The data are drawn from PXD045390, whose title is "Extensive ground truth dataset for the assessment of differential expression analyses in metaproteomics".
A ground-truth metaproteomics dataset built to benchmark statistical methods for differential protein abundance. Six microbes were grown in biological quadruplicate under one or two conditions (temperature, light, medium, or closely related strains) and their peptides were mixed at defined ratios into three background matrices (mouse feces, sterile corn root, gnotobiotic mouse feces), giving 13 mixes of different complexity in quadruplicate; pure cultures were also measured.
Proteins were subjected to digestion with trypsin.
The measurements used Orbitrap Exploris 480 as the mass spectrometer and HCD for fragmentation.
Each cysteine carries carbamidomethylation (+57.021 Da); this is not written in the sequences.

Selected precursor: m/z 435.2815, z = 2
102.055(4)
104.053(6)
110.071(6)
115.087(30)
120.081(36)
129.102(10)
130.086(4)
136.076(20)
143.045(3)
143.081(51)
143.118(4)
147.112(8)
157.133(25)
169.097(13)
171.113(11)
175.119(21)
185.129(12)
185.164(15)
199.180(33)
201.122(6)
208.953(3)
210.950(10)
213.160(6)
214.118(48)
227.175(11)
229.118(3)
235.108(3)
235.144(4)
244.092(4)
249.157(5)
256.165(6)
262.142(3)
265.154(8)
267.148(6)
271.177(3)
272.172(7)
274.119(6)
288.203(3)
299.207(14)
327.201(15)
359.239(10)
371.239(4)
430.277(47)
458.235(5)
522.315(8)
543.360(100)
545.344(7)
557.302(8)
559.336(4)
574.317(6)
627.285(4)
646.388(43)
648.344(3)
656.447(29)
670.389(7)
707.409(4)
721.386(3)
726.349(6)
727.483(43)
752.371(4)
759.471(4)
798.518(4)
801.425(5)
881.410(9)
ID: AAAILAAIR 95%
PTMs: none
Elemental formula: C39H72N12O10
Calculated mass: 868.5494 Da
Precursor mass error: -1.1 ppm
Stretches of unproven order: none
Ion assignments:
102.055(4) [n/a]
104.053(6) [n/a]
110.071(6) [n/a]
115.087(30) [a2]
120.081(36) [n/a]
129.102(10) [n/a]
130.086(4) [n/a]
136.076(20) [n/a]
143.045(3) [n/a]
143.081(51) [b2]
143.118(4) [n/a]
147.112(8) [n/a]
157.133(25) [internal-AI-CO]
169.097(13) [n/a]
171.113(11) [n/a]
175.119(21) [y1]
185.129(12) [internal-AI]
185.164(15) [n/a]
199.180(33) [internal-IL-CO]
201.122(6) [n/a]
208.953(3) [n/a]
210.950(10) [n/a]
213.160(6) [n/a]
214.118(48) [b3]
227.175(11) [internal-IL]
229.118(3) [n/a]
235.108(3) [n/a]
235.144(4) [n/a]
244.092(4) [n/a]
249.157(5) [n/a]
256.165(6) [internal-AAI]
262.142(3) [n/a]
265.154(8) [n/a]
267.148(6) [n/a]
271.177(3) [y2-NH3]
272.172(7) [n/a]
274.119(6) [n/a]
288.203(3) [y2]
299.207(14) [a4]
327.201(15) [b4]
359.239(10) [y3]
371.239(4) [n/a]
430.277(47) [y4]
458.235(5) [n/a]
522.315(8) [n/a]
543.360(100) [y5]
545.344(7) [n/a]
557.302(8) [n/a]
559.336(4) [n/a]
574.317(6) [n/a]
627.285(4) [n/a]
646.388(43) [n/a]
648.344(3) [n/a]
656.447(29) [y6]
670.389(7) [n/a]
707.409(4) [n/a]
721.386(3) [n/a]
726.349(6) [n/a]
727.483(43) [y7]
752.371(4) [n/a]
759.471(4) [n/a]
798.518(4) [y8]
801.425(5) [n/a]
881.410(9) [n/a]